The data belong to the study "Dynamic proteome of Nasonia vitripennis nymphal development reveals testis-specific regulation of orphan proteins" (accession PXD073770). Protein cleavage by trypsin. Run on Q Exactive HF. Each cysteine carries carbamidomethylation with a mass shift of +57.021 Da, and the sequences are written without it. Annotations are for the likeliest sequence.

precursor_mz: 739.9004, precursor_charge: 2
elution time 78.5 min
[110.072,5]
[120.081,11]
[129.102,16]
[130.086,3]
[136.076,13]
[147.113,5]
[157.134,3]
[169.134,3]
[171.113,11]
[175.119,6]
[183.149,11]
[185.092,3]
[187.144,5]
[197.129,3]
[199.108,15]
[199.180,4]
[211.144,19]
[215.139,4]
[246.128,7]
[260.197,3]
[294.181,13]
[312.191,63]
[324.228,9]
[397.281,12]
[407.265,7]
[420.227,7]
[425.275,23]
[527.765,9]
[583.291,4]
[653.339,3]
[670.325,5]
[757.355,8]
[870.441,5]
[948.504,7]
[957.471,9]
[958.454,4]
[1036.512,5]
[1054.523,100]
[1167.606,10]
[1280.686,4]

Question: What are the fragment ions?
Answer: 147.113 -> y1+ | 260.197 -> y2+ | 420.227 -> y3+ | 583.291 -> y4+ | 670.325 -> y5+ | 757.355 -> y6+ | 870.441 -> y7+ | 957.471 -> y8+ | 1054.523 -> y9+ | 527.765 -> y9++ | 1167.606 -> y10+ | 1280.686 -> y11+ | 199.108 -> b2+ | 312.191 -> b3+ | 425.275 -> b4+ | 129.102 -> y1-H2O+ | 130.086 -> y1-NH3+ | 1036.512 -> y9-H2O+ | 294.181 -> b3-H2O+ | 407.265 -> b4-H2O+ | 171.113 -> a2+ | 397.281 -> a4+ | 183.149 -> PL-CO internal | 185.092 -> PS internal | 211.144 -> PL internal | 324.228 -> PLL internal | 136.076 -> imm. Y

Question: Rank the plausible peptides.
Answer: TPLLPSLSSYCLK
Confidence: near certain, 99%

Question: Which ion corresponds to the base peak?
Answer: m/z 1054.523 is due to y9+, that is, the last 9 residues (PSLSSYCLK), charge 1+.